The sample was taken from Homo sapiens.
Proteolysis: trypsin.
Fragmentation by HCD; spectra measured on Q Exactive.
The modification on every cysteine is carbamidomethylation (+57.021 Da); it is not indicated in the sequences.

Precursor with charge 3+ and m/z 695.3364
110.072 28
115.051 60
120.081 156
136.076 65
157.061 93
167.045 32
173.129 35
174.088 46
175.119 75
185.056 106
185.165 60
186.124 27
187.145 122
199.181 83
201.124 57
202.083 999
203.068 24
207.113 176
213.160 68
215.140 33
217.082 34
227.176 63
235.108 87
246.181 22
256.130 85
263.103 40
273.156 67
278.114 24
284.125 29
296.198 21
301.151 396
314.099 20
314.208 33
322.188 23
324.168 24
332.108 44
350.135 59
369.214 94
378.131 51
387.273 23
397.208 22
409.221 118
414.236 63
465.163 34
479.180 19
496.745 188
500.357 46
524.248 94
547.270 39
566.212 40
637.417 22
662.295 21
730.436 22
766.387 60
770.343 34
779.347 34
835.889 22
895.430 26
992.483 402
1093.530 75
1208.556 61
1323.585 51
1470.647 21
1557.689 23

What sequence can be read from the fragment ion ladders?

The 3+ precursor ion, m/z 695.3364, has neutral mass 2082.987 Da.

Start at 19.018 (water plus a proton) and follow the y series from the C-terminus:
y1 175.119: +156.101 = R
y2 322.188: +147.069 = F
y3 409.221: +87.033 = S
y4 524.248: +115.027 = D
y? 766.387: +242.139 = a gap that fits E + L/I, or K + N (order open)
y? 895.430: +129.043 = E
y? 992.483: +97.053 = P
y? 1093.530: +101.047 = T
y? 1208.556: +115.026 = D
y? 1323.585: +115.029 = D
y? 1470.647: +147.062 = F
y? 1557.689: +87.042 = S
Last y ion to whole peptide (MH+): 526.31 = an unread stretch

b ions, from the N-terminus, starting at a proton (1.007):
b2 202.083: +201.076 = a gap that fits N + S (order open)
b3 301.151: +99.068 = V
b4 414.236: +113.085 = L/I

From b 414.236, y 1557.689 and the neutral mass: 113.08 = L/I

From these steps alone: [gap 201.076]VLLSFDDTPE[gap 242.139]DSFR. Read L as L or I.

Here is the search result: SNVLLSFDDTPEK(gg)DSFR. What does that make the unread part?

201.076 = SN (calculated 201.075)
242.139 = K(gg) (calculated 242.138)
Calculated mass 2082.986 Da; observed 2082.987 Da.

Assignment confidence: 99%
Marked peaks: Imm-F = 120.081; int. LS-CO = 173.129; a2+ = 174.088; y1+ = 175.119; b2-NH3+ = 185.056; int. VL-CO = 185.165; int. LL-CO = 199.181; int. LS = 201.124; b2+ = 202.083; int. DS = 203.068; int. SF-CO = 207.113; int. VL = 213.160; int. DT = 217.082; int. LL = 227.176; int. SF = 235.108; int. FD = 263.103; a3+ = 273.156; b3-NH3+ = 284.125; int. LLS-H2O = 296.198; b3+ = 301.151; int. DDT-H2O = 314.099; int. LLS = 314.208; y2+ = 322.188; int. DDT = 332.108; int. SFD = 350.135; int. FDD = 378.131; b4-NH3+ = 397.208; y3+ = 409.221; b4+ = 414.236; int. SFDD = 465.163; int. FDDT = 479.180; y7++ = 496.745; y4+ = 524.248; y8++ = 547.270; y10++ = 662.295; y5+ = 766.387; y12-H2O++ = 770.343; y12++ = 779.347; y13++ = 835.889; y6+ = 895.430; y7+ = 992.483; y8+ = 1093.530; y9+ = 1208.556; y10+ = 1323.585; y11+ = 1470.647; y12+ = 1557.689